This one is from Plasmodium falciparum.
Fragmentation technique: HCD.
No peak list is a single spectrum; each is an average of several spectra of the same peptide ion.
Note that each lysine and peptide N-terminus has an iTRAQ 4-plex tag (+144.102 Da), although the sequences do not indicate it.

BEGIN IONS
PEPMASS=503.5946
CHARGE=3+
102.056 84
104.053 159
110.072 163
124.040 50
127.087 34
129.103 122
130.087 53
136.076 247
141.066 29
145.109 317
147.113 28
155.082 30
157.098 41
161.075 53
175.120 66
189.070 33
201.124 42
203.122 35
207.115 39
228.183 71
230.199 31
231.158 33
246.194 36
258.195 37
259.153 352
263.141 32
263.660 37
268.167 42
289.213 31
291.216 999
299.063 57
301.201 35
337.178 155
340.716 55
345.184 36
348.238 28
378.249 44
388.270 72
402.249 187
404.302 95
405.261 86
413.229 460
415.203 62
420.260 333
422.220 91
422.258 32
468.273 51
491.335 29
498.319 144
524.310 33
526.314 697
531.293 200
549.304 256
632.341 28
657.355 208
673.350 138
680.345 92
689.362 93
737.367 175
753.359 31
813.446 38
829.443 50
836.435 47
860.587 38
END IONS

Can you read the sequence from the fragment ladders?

Since the precursor at m/z 503.5946 has charge 3+, its neutral mass is 1507.762 Da.

y series, C-terminal end first, starting from the mass of water plus a proton (19.018):
y1 291.216: +272.198 = K(+144.10)
y2 420.260: +129.044 = E
y3 549.304: +129.044 = E
y4 680.345: +131.041 = M
y5 737.367: +57.022 = G
y6 836.435: +99.068 = V
Last y -> MH+ (whole peptide): 672.33 = a gap that this step does not resolve

b ladder (N-terminus first), start = proton (1.007):
b1 259.153: +258.146 = N with the terminal +144.10
b3 413.229: +154.076 = possibly G + P
b4 526.314: +113.085 = L/I
b5 673.350: +147.036 = M(+15.99)
b? 829.443: +156.093 = possibly R, or G + V

Together the steps give N{154.076}LM[+15.9949]VGMEEK, with each open stretch written as its mass. Leu and Ile weigh the same, so both are written L.

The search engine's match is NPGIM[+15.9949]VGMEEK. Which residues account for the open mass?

154.076: PG, 154.074 by calculation
Its calculated mass is 1507.762 Da, and the precursor gives 1507.762.

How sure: firm
Fragment ions: 291.216 -> y1; 420.260 -> y2; 549.304 -> y3; 680.345 -> y4; 737.367 -> y5; 836.435 -> y6; 259.153 -> b1; 413.229 -> b3; 526.314 -> b4; 673.350 -> b5; 829.443 -> b7; 402.249 -> y2-H2O; 531.293 -> y3-H2O; 231.158 -> a1; 498.319 -> a4; 127.087 -> internal PG-CO; 129.103 -> internal VG-CO; 155.082 -> internal PG; 157.098 -> internal VG; 161.075 -> internal GM-CO; 189.070 -> internal GM; 268.167 -> internal PGI; 415.203 -> internal PGIM[+15.9949]; 102.056 -> immonium E; 104.053 -> immonium M; 145.109 -> cleaved tag